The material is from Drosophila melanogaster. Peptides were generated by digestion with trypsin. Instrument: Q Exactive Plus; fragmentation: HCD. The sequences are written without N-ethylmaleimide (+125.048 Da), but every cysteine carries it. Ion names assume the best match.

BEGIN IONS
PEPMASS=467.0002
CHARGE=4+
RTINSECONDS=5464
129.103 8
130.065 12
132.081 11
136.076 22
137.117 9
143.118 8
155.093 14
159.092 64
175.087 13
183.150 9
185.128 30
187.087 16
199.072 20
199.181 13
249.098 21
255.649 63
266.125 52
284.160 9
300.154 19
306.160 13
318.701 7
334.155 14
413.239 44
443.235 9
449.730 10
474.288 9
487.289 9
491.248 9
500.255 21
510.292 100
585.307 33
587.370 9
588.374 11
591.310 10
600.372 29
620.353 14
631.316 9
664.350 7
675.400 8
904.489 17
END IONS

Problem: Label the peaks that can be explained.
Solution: y1 at 185.128; y2 at 300.154; y3 at 413.239; y4 at 510.292; y4^2 at 255.649; b2 at 266.125; b8^2 at 449.730; b9^2 at 500.255; b11^2 at 585.307; b2-NH3 at 249.098; b9-H2O^2 at 491.248; W immonium at 159.092

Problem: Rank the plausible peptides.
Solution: {"HQPGLVEHTIGWPLDR[+10.0083]": "secure, 99%"}

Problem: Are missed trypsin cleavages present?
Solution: Missed sites: 0.